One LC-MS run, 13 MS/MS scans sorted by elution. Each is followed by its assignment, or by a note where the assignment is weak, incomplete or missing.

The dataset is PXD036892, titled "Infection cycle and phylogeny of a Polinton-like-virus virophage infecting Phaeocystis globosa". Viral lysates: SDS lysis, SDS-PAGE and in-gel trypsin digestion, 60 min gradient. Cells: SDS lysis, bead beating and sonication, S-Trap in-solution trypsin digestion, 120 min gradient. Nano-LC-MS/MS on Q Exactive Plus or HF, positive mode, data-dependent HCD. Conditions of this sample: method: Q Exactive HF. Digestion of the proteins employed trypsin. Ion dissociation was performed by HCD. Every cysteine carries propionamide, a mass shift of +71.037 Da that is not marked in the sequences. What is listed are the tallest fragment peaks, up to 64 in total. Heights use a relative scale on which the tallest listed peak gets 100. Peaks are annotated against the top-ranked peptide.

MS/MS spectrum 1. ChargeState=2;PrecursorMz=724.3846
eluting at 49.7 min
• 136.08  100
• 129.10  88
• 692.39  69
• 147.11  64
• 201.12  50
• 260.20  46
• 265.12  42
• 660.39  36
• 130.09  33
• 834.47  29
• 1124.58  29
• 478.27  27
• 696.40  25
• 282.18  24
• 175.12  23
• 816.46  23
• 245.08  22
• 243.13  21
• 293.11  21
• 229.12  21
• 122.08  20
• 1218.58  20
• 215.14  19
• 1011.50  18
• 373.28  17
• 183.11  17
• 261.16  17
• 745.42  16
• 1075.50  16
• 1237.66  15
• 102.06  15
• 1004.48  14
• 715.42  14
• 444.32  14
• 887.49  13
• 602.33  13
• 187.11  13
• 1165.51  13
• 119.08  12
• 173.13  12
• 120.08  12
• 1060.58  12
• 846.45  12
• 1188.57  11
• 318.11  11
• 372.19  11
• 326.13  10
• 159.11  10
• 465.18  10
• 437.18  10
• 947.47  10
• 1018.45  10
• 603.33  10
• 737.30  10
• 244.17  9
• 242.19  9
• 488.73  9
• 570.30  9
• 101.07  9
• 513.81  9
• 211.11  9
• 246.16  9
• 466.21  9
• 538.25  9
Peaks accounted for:
ion	m/z
y1	147.11
y2	260.20
y3	373.28
y4	444.32
y10(2+)	603.33
b2	243.13
b9(2+)	538.25
b10	1188.57
y1-H2O	129.10
y1-NH3	130.09
y2-H2O	242.19
a2	215.14
Imm-E	102.06
Plausible peptides:
1) LEDM[Dioxidation]RMPVALLK [0.25]
2) LEDMRM[Dioxidation]PVALLK [0.10]
The doubt is over which residue is modified.

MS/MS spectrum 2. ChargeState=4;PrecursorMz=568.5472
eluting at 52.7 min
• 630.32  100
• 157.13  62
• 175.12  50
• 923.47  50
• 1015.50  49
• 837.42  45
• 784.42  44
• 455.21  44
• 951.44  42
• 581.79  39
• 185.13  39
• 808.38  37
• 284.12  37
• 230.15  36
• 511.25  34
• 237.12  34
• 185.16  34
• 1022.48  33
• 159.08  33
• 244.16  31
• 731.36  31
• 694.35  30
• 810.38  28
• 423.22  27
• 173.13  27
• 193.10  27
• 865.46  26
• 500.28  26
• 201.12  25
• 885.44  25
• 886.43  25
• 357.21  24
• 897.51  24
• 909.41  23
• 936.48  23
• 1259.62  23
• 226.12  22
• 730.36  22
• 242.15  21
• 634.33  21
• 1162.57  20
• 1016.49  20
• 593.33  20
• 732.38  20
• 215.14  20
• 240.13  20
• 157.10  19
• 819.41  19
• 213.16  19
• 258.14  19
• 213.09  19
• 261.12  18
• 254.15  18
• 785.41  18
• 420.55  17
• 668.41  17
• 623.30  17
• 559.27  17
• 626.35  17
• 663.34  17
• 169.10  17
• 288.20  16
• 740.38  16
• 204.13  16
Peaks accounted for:
ion	m/z
y3	423.22
y5	623.30
y7	808.38
y8	936.48
y10	1162.57
y10(2+)	581.79
y11	1259.62
y11(2+)	630.32
y11(3+)	420.55
y16(2+)	885.44
b2	159.08
b8	784.42
b9	897.51
y2-H2O	258.14
b3-H2O	254.15
b5-H2O(2+)	242.15
a3	244.16
int. PAD	284.12
int. PADLN	511.25
Plausible peptides:
1) ASLTKPADLNPPEKGQAEFEK at M+1 [0.99]

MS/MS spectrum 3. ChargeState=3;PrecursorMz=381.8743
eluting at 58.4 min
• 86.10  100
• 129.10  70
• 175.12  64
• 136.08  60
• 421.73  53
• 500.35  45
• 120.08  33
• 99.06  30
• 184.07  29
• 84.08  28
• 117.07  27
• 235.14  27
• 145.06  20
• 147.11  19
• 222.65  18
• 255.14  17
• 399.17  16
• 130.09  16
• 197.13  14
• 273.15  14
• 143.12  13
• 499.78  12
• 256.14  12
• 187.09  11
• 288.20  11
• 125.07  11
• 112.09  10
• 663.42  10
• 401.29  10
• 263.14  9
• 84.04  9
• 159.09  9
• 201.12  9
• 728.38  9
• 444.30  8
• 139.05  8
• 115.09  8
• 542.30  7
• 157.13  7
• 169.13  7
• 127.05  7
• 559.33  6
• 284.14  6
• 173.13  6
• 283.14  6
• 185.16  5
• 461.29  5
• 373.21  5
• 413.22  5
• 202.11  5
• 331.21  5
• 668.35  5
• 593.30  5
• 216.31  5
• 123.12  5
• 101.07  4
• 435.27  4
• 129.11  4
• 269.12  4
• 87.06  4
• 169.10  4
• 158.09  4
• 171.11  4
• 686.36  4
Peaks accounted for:
ion	m/z
y1	175.12
y3	444.30
y3(2+)	222.65
y4	559.33
y5(2+)	373.21
y6(2+)	421.73
y8(2+)	499.78
b2	145.06
y1-NH3	158.09
y4-NH3	542.30
y5-NH3	728.38
y6-NH3(2+)	413.22
b2-H2O	127.05
b3-H2O	184.07
b4-H2O	283.14
a2	117.07
int. PWD	399.17
int. PWDLR	668.35
Imm-L/I	86.10
Imm-R-NH3	112.09
Imm-R	129.11
Imm-W	159.09
Plausible peptides:
1) GSGVPWDLRR at M+1 [0.99]

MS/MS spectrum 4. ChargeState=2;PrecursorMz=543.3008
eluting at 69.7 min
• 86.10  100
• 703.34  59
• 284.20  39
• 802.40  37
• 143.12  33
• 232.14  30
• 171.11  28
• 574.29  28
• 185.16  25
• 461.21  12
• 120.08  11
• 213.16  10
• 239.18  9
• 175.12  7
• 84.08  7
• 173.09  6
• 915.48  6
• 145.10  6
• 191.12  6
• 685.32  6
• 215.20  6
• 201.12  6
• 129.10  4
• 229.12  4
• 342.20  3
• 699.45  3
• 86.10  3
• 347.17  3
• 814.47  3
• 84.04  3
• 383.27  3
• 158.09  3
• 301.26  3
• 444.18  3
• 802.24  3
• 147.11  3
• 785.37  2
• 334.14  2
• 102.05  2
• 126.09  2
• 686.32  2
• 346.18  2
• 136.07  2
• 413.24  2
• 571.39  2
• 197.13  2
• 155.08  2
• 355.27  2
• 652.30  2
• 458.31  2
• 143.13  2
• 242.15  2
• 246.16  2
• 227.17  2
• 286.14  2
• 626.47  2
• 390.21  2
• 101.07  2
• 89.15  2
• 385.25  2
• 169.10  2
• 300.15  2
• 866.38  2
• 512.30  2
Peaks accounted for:
ion	m/z
y1	175.12
y2	232.14
y3	347.17
y4	461.21
y5	574.29
y6	703.34
y7	802.40
y8	915.48
b2	171.11
b3	284.20
b4	383.27
b5	512.30
y1-NH3	158.09
y4-NH3	444.18
y6-H2O	685.32
y6-NH3	686.32
y7-NH3	785.37
a2	143.12
a4	355.27
int. LV-CO	185.16
int. VE-CO	201.12
int. LV	213.16
int. LL	227.17
int. VE	229.12
int. LVE	342.20
Imm-E-H2O	84.04
Imm-L/I	86.10
Imm-E	102.05
Plausible peptides:
1) GLLVEINN[Deamidated]GR [0.95]

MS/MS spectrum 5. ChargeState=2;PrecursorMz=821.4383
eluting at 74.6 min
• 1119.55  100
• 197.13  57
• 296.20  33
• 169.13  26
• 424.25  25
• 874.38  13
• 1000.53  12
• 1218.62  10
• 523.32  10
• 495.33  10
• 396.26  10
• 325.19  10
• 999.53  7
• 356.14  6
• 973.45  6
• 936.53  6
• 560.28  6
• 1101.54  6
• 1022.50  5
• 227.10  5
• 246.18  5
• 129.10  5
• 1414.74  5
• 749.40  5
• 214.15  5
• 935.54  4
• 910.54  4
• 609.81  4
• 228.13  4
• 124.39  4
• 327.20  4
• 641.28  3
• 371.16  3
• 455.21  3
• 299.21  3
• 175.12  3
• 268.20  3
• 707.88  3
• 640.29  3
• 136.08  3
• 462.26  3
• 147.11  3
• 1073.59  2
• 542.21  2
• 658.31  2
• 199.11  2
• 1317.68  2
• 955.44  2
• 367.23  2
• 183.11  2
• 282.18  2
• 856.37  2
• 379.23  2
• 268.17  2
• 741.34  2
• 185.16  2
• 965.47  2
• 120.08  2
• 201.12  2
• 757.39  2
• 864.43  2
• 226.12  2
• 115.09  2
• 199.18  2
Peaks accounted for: nothing assigned
Plausible peptides: not identified

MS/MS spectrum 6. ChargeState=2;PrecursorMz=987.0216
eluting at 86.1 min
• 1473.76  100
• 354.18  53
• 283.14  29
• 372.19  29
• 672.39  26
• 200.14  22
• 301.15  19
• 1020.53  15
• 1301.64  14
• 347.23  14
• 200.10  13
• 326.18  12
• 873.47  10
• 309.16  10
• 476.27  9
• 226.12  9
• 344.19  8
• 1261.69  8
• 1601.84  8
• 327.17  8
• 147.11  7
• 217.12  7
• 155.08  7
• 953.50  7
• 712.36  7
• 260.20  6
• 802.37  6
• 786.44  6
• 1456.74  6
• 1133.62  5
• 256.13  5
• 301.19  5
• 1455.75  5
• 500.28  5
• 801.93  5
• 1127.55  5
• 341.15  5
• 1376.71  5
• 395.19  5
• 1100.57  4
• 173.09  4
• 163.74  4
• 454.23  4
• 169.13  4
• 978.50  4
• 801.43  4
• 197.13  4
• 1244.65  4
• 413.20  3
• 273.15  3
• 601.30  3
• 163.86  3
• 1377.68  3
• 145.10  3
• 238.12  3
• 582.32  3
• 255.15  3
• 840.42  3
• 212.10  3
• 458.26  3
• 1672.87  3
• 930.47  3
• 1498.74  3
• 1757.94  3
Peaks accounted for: nothing assigned
Plausible peptides: no peptide assigned

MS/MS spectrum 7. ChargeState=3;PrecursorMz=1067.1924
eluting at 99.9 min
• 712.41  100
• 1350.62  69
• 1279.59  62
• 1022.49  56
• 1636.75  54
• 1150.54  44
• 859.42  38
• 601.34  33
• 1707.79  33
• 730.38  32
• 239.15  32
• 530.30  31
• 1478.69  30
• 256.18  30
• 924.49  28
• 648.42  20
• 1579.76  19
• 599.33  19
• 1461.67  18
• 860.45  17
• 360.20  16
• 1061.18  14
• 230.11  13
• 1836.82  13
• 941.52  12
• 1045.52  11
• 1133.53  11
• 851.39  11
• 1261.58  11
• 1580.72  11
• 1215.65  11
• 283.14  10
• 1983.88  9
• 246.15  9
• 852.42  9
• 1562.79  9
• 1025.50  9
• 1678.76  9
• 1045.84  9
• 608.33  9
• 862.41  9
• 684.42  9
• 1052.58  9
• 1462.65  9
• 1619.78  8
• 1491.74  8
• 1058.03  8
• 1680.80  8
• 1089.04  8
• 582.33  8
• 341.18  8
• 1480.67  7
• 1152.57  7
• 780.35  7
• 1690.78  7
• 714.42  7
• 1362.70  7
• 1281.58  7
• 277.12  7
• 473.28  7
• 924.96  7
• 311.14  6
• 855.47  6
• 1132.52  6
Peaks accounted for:
ion	m/z
y2	246.15
y3	360.20
y4	473.28
y5	530.30
y6	601.34
y7	730.38
y8	859.42
y9	1022.49
y10	1150.54
y11	1279.59
y12	1350.62
y13	1478.69
y15	1636.75
y16	1707.79
y17	1836.82
y18	1983.88
b2	256.18
b5	599.33
b6	712.41
b8	924.49
b9	1052.58
b10	1215.65
b10(2+)	608.33
b11	1362.70
b12	1491.74
b13	1562.79
b16(2+)	924.96
b19(2+)	1089.04
y10-H2O	1132.52
y10-NH3	1133.53
y11-H2O	1261.58
y13-NH3	1461.67
y16-NH3	1690.78
b2-NH3	239.15
b6-CH4SO	648.42
b15-NH3(2+)	852.42
a6	684.42
precursor-CH4SO(3+)	1045.52
precursor-NH3(3+)	1061.18
int. TQ	230.11
int. FE	277.12
int. YF-CO	283.14
int. YF	311.14
int. PDK	341.18
Plausible peptides:
1) VRPM[Oxidation]VLPDKYFEAGTQAEQYEEAGLNAR at M+1 [0.90]
2) VRP[Oxidation]MVLPDKYFEAGTQAEQYEEAGLNAR at M+1 [0.10]
The doubt is over which residue is modified.

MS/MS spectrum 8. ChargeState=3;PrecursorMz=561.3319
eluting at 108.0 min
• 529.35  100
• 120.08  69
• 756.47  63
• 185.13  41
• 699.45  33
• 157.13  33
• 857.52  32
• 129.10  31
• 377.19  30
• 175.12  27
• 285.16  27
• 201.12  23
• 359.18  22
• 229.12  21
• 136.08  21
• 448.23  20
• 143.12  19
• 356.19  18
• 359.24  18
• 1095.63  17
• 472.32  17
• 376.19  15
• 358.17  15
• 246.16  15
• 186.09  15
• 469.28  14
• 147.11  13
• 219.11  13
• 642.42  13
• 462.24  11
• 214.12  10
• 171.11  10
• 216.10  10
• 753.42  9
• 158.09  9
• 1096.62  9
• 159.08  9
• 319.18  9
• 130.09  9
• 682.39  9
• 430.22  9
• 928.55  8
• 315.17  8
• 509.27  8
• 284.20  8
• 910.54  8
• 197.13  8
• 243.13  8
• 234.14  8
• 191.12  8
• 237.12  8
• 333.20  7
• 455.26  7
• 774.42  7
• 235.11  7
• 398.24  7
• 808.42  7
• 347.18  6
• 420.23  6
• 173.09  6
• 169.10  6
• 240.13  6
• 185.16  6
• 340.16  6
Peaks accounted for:
ion	m/z
y1	175.12
y2	246.16
y3	359.24
y4	472.32
y5	529.35
y6	642.42
y7	699.45
y8	756.47
y9	857.52
y10	928.55
b2	185.13
b3	284.20
b4	398.24
b5	469.28
b8	682.39
b9	753.42
y1-NH3	158.09
y10-H2O	910.54
y13-H2O	1095.63
a2	157.13
int. AV-CO	143.12
int. TG	159.08
int. AV	171.11
int. AT	173.09
int. NA	186.09
int. VN	214.12
int. TGG	216.10
int. AVN	285.16
int. AVNA	356.19
Plausible peptides:
1) LAVNAVGGAATGGLGLLAR at M+1 [0.99]

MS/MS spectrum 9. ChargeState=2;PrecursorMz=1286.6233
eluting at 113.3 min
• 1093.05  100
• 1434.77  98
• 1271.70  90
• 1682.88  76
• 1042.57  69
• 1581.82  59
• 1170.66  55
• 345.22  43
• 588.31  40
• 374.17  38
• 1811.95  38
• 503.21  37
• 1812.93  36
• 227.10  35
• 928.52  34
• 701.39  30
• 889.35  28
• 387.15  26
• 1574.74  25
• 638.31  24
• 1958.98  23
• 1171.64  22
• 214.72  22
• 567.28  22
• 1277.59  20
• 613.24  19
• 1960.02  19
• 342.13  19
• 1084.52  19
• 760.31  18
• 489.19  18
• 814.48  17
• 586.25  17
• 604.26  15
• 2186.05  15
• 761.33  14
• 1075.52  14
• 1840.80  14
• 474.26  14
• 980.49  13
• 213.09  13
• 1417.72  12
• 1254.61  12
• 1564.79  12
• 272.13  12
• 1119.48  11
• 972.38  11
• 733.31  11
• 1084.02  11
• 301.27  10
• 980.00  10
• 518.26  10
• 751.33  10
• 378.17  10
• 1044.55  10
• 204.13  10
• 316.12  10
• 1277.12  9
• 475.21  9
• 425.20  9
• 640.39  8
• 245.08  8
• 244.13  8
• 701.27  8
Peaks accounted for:
ion	m/z
y3	345.22
y4	474.26
y5	588.31
y6	701.39
y7	814.48
y8	928.52
y9	1042.57
y10	1170.66
y11	1271.70
y12	1434.77
y13	1581.82
y14	1682.88
y15	1811.95
y16	1958.98
y16(2+)	980.00
y18(2+)	1093.05
b3	272.13
b4	387.15
b6	613.24
b7	760.31
b8	889.35
y12-NH3	1417.72
y13-NH3	1564.79
y18-H2O(2+)	1084.02
y18-NH3(2+)	1084.52
b9-H2O	972.38
b10-H2O	1119.48
a3	244.13
precursor-H2O(2+)	1277.12
precursor-NH3(2+)	1277.59
int. DP	213.09
int. PE	227.10
int. ED	245.08
int. EDP	342.13
int. PEF	374.17
int. DPEF	489.19
int. PEFE	503.21
int. PEFET	604.26
int. PEFETF	751.33
Plausible peptides:
1) AAEDPEFETFYTKNNLLNEGIR at M+1 [0.99]

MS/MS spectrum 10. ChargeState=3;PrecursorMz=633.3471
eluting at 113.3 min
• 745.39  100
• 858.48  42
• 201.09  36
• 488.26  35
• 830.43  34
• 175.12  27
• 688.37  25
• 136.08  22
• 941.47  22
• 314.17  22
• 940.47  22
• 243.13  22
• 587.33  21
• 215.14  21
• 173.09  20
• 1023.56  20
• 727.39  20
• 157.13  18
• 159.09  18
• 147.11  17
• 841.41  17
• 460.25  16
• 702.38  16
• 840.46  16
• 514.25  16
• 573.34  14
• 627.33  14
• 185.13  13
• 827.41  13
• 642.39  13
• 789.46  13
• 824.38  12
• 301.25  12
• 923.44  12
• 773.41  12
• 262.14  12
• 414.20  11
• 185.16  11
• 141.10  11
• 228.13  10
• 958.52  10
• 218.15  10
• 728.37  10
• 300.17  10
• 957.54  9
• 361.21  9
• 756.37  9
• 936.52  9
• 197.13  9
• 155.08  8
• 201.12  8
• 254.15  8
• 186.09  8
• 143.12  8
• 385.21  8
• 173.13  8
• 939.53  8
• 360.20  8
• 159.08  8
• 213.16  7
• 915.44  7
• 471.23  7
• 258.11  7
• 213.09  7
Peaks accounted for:
ion	m/z
y1	175.12
y3	360.20
y4	488.26
y5	587.33
y6	688.37
y7	745.39
y8	858.48
b2	185.13
b4	414.20
b8	841.41
b9	940.47
y4-NH3	471.23
y7-H2O	727.39
y7-NH3	728.37
y8-H2O	840.46
y9-H2O	939.53
b8-NH3	824.38
b9-NH3	923.44
a2	157.13
precursor-NH3(3+)	627.33
int. GT	159.08
int. AE-CO	173.09
int. TV-CO	173.13
int. VL-CO	185.16
int. NA	186.09
int. AE	201.09
int. TV	201.12
int. VL	213.16
int. NL	228.13
b9 iso1	941.47
Plausible peptides:
1) LADNLNAEVVLGTVQNAR at M+1 [0.99]

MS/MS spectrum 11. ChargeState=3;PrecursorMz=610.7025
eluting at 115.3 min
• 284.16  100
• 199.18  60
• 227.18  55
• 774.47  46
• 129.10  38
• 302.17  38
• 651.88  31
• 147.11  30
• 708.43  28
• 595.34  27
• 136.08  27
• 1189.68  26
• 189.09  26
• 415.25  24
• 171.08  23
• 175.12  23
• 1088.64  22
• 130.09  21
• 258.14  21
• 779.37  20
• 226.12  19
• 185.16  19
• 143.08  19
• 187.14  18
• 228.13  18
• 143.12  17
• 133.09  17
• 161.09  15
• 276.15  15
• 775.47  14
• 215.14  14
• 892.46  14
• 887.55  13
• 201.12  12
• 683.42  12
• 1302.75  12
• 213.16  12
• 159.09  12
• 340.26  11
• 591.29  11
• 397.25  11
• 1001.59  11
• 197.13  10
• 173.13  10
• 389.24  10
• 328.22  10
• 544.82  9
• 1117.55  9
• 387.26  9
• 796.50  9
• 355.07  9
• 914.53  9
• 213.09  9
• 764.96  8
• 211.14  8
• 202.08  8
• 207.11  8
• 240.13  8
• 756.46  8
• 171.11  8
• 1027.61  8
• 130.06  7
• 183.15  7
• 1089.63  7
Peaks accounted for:
ion	m/z
y1	147.11
y2	276.15
y3	389.24
y7	774.47
y8	887.55
y9	1001.59
y10	1088.64
y10(2+)	544.82
y11	1189.68
y11(2+)	595.34
y12	1302.75
y12(2+)	651.88
y13(2+)	708.43
y14(2+)	764.96
b2	189.09
b3	302.17
b4	415.25
y1-H2O	129.10
y1-NH3	130.09
y2-H2O	258.14
y7-H2O	756.46
b2-H2O	171.08
b3-H2O	284.16
b4-H2O	397.25
a2	161.09
a4	387.26
int. IG-CO	143.12
int. IG	171.11
int. VI-CO	185.16
int. TL-CO	187.14
int. TL-H2O	197.13
int. LL-CO	199.18
int. SN	202.08
int. VI	213.16
int. TL	215.14
int. LL	227.18
int. NI	228.13
int. TLL	328.22
int. LLI	340.26
Plausible peptides:
1) STLLILTSNIGSK[Methyl]VIEK [0.85]

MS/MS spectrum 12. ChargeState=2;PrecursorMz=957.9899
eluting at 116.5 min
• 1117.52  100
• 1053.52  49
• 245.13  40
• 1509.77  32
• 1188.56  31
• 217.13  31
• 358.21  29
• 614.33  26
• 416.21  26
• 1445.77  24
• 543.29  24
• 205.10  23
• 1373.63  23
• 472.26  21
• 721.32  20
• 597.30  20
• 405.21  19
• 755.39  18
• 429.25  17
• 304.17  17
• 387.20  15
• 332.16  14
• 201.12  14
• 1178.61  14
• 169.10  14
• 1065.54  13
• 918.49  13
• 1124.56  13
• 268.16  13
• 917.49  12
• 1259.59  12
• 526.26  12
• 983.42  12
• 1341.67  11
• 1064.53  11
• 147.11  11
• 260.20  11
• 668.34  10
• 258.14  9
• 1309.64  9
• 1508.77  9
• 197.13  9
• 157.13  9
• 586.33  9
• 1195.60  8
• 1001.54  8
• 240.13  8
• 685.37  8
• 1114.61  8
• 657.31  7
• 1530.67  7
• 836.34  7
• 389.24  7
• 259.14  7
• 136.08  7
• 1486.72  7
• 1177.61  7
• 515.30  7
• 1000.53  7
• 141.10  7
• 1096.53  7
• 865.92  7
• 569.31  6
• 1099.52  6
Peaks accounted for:
ion	m/z
y1	147.11
y2	260.20
y3	389.24
y8	917.49
y9	1064.53
y10	1177.61
y13	1508.77
b2	205.10
b3	304.17
b4	405.21
y9-CH4SO	1000.53
b4-H2O	387.20
Imm-Y	136.08
y8 iso1	918.49
y9 iso1	1065.54
y10 iso1	1178.61
y13 iso1	1509.77
Plausible peptides:
1) FGVTPAYLM[Oxidation]SAEQIEIK at M+2 [0.90]

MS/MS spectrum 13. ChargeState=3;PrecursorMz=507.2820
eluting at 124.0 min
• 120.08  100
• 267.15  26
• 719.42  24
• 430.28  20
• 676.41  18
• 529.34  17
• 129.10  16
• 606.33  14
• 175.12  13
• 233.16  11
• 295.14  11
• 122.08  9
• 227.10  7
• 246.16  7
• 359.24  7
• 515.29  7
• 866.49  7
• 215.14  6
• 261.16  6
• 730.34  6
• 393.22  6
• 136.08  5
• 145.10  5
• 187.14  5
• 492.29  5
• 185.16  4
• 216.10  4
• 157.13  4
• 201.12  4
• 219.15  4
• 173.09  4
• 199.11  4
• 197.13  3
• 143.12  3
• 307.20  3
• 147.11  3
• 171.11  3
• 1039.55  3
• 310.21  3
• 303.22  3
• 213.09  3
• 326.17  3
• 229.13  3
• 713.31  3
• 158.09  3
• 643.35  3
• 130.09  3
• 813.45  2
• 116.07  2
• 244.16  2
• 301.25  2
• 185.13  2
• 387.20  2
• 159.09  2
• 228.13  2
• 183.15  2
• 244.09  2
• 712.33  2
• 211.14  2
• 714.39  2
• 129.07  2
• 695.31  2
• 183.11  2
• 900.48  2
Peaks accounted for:
ion	m/z
y1	175.12
y2	246.16
y3	359.24
y4	430.28
y5	529.34
y6	676.41
b2	173.09
b7	730.34
y1-NH3	158.09
y2-NH3	229.13
b7-H2O	712.33
b7-NH3	713.31
a2	145.10
int. VA-CO	143.12
int. AI-CO	157.13
int. VA	171.11
int. AI	185.13
int. TN	216.10
int. LF-CO	233.16
int. NE	244.09
int. LF	261.16
Imm-F	120.08
Plausible peptides:
1) TATNVNELFVAIAR at M+1 [0.99]